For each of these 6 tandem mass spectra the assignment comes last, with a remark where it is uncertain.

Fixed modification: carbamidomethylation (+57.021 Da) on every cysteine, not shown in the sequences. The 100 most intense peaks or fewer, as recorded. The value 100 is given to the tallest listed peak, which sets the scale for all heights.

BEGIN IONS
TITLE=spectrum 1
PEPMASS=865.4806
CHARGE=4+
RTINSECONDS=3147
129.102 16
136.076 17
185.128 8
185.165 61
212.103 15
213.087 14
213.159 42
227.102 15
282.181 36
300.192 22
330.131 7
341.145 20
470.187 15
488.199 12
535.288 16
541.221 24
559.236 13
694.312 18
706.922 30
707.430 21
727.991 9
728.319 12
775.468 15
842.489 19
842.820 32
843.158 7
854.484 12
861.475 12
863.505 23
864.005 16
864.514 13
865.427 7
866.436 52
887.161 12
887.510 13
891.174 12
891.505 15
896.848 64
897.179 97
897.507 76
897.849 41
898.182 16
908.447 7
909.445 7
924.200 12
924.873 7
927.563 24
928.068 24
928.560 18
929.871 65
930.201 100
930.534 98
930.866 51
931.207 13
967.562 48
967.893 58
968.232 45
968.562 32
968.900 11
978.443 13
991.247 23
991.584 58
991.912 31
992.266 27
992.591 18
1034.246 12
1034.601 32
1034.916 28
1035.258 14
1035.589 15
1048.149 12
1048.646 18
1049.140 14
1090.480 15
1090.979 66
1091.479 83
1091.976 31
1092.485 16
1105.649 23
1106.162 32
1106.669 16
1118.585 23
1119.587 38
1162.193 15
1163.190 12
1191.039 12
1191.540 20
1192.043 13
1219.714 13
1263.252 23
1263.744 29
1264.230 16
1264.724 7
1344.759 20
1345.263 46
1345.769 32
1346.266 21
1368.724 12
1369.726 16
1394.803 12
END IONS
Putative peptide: AGTEEAIVYSDIDLKKLAEIRQQIPVFRQK - fairly high
Cleavages seen: 13 of 29
Marked peaks:
930.201 → y23+++ isotope
930.534 → y23+++ 2nd isotope
897.179 → y22+++ isotope
897.507 → y22+++ 2nd isotope
929.871 → y23+++
896.848 → y22+++
967.893 → y24+++ isotope
991.584 → y25+++ isotope
930.866 → y23+++ 3rd isotope
967.562 → y24+++
1345.263 → y22++ isotope
968.232 → y24+++ 2nd isotope
897.849 → y22+++ 3rd isotope
968.562 → y24+++ 3rd isotope
842.820 → y21+++ isotope
1345.769 → y22++ 2nd isotope
991.912 → y25+++ 2nd isotope
706.922 → y11++
1263.744 → y21++ isotope
541.221 → b6-H2O
927.563 → y15++
928.068 → y15++ isotope
1263.252 → y21++
1105.649 → y18++
991.247 → y25+++
863.505 → y14++
1346.266 → y22++ 3rd isotope
707.430 → y11++ isotope
341.145 → b4-H2O
1344.759 → y22++
842.489 → y21+++
1048.646 → y17++ isotope
136.076 → Y immonium
864.005 → y14++ isotope
129.102 → y1-H2O
470.187 → b5-H2O
212.103 → b3-H2O
1162.193 → y19++
1049.140 → y17++ 2nd isotope
559.236 → b6
864.514 → y14++ 2nd isotope
1219.714 → y20++
488.199 → b5
1034.246 → y26+++
1048.149 → y17++
330.131 → internal EEA
843.158 → y21+++ 2nd isotope

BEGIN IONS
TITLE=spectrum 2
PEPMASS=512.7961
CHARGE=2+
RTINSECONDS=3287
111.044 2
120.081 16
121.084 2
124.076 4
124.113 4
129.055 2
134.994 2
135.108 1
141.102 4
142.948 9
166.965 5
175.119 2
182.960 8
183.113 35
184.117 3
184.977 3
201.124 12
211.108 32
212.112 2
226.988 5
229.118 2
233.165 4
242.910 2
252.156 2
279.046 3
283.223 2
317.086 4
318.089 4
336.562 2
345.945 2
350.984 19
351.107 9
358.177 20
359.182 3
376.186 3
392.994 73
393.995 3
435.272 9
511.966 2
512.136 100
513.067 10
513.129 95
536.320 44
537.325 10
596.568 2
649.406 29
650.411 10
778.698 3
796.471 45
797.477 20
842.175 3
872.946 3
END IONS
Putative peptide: [+42.0106]-SVFLTFLR - high
Cleavages seen: 5 of 7
Marked peaks:
796.471 → y6
536.320 → y4
211.108 → b2-H2O
649.406 → y5
358.177 → b3-H2O
797.477 → y6 isotope
120.081 → F immonium
201.124 → a2
650.411 → y5 isotope
537.325 → y4 isotope
435.272 → y3
359.182 → b3-H2O isotope
376.186 → b3
212.112 → b2-H2O isotope
229.118 → b2
175.119 → y1
121.084 → F immonium isotope

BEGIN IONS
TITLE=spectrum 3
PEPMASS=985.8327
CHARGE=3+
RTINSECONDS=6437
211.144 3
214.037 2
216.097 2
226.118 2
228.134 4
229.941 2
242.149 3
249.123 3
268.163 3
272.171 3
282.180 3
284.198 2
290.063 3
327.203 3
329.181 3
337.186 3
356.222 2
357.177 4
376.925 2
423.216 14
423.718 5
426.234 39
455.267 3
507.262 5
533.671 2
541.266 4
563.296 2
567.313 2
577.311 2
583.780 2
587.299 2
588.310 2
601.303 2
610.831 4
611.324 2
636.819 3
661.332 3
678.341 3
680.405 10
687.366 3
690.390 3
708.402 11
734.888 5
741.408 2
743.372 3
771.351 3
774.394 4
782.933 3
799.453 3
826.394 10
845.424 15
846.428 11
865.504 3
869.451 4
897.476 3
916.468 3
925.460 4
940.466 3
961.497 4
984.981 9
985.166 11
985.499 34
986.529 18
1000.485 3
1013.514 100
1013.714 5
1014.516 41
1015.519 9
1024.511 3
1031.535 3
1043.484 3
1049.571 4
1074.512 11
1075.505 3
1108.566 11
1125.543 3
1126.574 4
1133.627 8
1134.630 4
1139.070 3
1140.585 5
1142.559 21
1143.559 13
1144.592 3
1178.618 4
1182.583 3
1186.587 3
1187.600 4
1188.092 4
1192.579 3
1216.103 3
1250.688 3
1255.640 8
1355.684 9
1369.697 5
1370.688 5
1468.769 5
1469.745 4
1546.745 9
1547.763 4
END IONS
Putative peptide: FTPSEQVEGVVVTLVNLEPAPGFSANPR selected as M+1 - low; alternatively FTPSEQVEGVVVTLVN[+0.9840]LEPAPGFSANPR - low
Marked peaks, taking the likeliest candidate:
1013.514 → y10
1014.516 → y10 isotope
1142.559 → y11
845.424 → y8
423.216 → y8++
1143.559 → y11 isotope
846.428 → y8 isotope
1074.512 → b10
1015.519 → y10 2nd isotope
1355.684 → b13-H2O
1255.640 → y12
1369.697 → y13
1468.769 → y14
423.718 → y8++ isotope
734.888 → y14++
1370.688 → y13 isotope
507.262 → y10++
357.177 → internal EQV
228.134 → internal QV
1469.745 → b14-NH3
272.171 → y2
249.123 → b2
327.203 → internal LVN
1125.543 → y11-NH3
916.468 → y9
226.118 → internal APG

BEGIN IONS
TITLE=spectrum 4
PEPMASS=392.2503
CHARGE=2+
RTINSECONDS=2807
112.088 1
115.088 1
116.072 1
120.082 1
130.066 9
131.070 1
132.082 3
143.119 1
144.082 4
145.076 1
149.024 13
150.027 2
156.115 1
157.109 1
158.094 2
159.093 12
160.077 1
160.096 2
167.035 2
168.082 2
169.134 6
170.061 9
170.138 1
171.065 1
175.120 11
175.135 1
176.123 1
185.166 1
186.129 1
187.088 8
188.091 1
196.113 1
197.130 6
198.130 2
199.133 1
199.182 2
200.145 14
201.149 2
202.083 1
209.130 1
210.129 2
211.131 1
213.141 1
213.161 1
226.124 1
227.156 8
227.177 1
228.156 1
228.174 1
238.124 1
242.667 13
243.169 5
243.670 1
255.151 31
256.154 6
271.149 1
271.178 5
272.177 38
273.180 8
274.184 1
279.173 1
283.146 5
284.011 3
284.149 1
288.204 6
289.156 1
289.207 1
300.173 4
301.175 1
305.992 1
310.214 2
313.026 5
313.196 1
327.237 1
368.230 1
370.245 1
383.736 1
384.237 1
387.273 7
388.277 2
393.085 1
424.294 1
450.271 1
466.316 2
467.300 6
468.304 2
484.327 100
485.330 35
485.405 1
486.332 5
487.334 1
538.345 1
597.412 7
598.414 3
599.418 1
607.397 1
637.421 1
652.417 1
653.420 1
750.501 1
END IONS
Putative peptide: WLPVLR - high
Cleavages seen: 5 of 5
Marked peaks:
484.327 → y4
272.177 → a2
485.330 → y4 isotope
242.667 → y4++
159.093 → W immonium
175.120 → y1
273.180 → a2 isotope
597.412 → y5
387.273 → y3
288.204 → y2
169.134 → internal PV-CO
197.130 → internal PV
467.300 → y4-NH3
271.178 → y2-NH3
486.332 → y4 2nd isotope
243.169 → y4++ isotope
300.173 → b2
598.414 → y5 isotope
310.214 → internal LPV
468.304 → y4-NH3 isotope
160.096 → W immonium isotope
388.277 → y3 isotope
466.316 → y4-H2O
158.094 → y1-NH3
383.736 → precursor-NH3++
289.207 → y2 isotope
301.175 → b2 isotope
370.245 → y3-NH3
599.418 → y5 2nd isotope
274.184 → a2 2nd isotope
176.123 → y1 isotope
384.237 → precursor-NH3++ isotope
185.166 → internal VL-CO
170.138 → internal PV-CO isotope
112.088 → R-NH3 immonium
487.334 → y4 3rd isotope
243.670 → y4++ 2nd isotope
213.161 → internal VL
157.109 → y1-H2O

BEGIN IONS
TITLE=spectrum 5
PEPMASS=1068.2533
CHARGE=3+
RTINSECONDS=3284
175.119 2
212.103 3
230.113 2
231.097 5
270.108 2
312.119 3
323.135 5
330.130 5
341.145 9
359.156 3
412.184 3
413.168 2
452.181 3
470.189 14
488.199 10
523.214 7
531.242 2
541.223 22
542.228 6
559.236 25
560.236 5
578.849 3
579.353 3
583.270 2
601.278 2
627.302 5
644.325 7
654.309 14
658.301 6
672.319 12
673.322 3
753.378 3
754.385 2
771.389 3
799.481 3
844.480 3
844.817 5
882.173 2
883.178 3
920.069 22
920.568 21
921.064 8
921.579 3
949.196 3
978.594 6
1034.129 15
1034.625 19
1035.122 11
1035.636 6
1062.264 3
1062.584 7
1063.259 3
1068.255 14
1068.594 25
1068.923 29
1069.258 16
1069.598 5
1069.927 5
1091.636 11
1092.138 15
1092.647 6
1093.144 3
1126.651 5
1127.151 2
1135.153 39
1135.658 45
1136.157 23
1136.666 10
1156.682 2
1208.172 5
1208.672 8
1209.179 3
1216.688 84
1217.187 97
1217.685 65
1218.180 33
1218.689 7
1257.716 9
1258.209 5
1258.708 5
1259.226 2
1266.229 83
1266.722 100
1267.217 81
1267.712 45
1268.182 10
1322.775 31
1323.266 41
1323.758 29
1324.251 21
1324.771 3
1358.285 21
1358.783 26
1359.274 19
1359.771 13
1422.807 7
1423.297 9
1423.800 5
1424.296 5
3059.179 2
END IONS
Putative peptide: AGTEEAIVYSDIDLKKLAEIRQQIPVFR - high
Cleavages seen: 13 of 27
Marked peaks:
1266.722 → y21++ isotope
1217.187 → y20++ isotope
1216.688 → y20++
1266.229 → y21++
1267.217 → y21++ 2nd isotope
1217.685 → y20++ 2nd isotope
1267.712 → y21++ 3rd isotope
1135.658 → y19++ isotope
1323.266 → y22++ isotope
1135.153 → y19++
1218.180 → y20++ 3rd isotope
1322.775 → y22++
1068.923 → precursor+++ 2nd isotope
1323.758 → y22++ 2nd isotope
1358.783 → y23++ isotope
559.236 → b6
1068.594 → precursor+++ isotope
1136.157 → y19++ 2nd isotope
541.223 → b6-H2O
920.069 → y15++
1324.251 → y22++ 3rd isotope
920.568 → y15++ isotope
1358.285 → y23++
1034.625 → y17++ isotope
1359.274 → y23++ 2nd isotope
1069.258 → precursor+++ 3rd isotope
1034.129 → y17++
1092.138 → y18++ isotope
1068.255 → precursor+++
470.189 → b5-H2O
654.309 → b7-H2O
1359.771 → y23++ 3rd isotope
672.319 → b7
1035.122 → y17++ 2nd isotope
1091.636 → y18++
488.199 → b5
1136.666 → y19++ 3rd isotope
1423.297 → y24++ isotope
1257.716 → y21-NH3++
341.145 → b4-H2O
921.064 → y15++ 2nd isotope
1208.672 → y20-NH3++ isotope
1062.584 → precursor-NH3+++
644.325 → a7
1422.807 → y24++
1092.647 → y18++ 2nd isotope
542.228 → b6-H2O isotope
1424.296 → y24++ 3rd isotope
330.130 → internal EEA
231.097 → internal TE
1258.708 → y21-NH3++ 2nd isotope
1258.209 → y21-NH3++ isotope
1126.651 → y19-NH3++
1423.800 → y24++ 2nd isotope
1208.172 → y20-NH3++
560.236 → b6 isotope
359.156 → b4
578.849 → y9++
673.322 → b7 isotope
753.378 → b8-H2O
212.103 → b3-H2O
1209.179 → y20-NH3++ 2nd isotope
799.481 → y13++
771.389 → b8
312.119 → internal EEA-H2O
1062.264 → precursor-H2O+++
579.353 → y9++ isotope
1093.144 → y18++ 3rd isotope
531.242 → a6
175.119 → y1
230.113 → b3
1127.151 → y19-NH3++ isotope
754.385 → b8-H2O isotope
1156.682 → y9

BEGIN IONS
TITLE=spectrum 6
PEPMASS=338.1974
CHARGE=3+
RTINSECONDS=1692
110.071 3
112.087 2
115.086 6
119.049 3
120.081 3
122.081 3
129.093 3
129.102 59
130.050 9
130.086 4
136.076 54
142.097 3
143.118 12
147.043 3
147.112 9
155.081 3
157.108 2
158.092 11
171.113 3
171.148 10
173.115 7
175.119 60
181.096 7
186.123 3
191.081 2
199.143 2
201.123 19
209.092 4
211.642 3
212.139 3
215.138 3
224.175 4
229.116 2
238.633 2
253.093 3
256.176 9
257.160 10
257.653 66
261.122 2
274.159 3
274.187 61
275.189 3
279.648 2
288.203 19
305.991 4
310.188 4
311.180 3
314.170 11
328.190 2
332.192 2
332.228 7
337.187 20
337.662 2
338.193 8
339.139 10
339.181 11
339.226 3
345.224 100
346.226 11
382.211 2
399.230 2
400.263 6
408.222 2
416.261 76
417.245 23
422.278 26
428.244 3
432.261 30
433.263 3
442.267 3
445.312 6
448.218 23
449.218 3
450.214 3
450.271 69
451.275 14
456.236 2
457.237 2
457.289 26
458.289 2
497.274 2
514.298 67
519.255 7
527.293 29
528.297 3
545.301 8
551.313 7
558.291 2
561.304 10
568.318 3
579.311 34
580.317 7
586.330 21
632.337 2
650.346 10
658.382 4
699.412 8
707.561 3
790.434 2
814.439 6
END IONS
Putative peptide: EPKLEAAVR - high
Cleavages seen: 7 of 8
Marked peaks:
345.224 → y3
416.261 → y4
450.271 → b4-H2O
274.187 → y2
175.119 → y1
579.311 → b5-H2O
527.293 → y5-H2O
451.275 → b4-H2O isotope
143.118 → internal AV-CO
346.226 → y3 isotope
158.092 → y1-NH3
314.170 → internal LEA
650.346 → b6-H2O
257.160 → y2-NH3
256.176 → y2-H2O
545.301 → y5
580.317 → b5-H2O isotope
173.115 → y3++
209.092 → b2-H2O
658.382 → y6
275.189 → y2 isotope
442.267 → y8++
528.297 → y5-H2O isotope
171.113 → internal AV
399.230 → y4-NH3
332.192 → precursor-H2O+++
157.108 → y1-H2O
112.087 → R-NH3 immonium

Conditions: The sample was prepared from Homo sapiens. Peptides were produced with trypsin as the protease. Precursor fragmentation: HCD.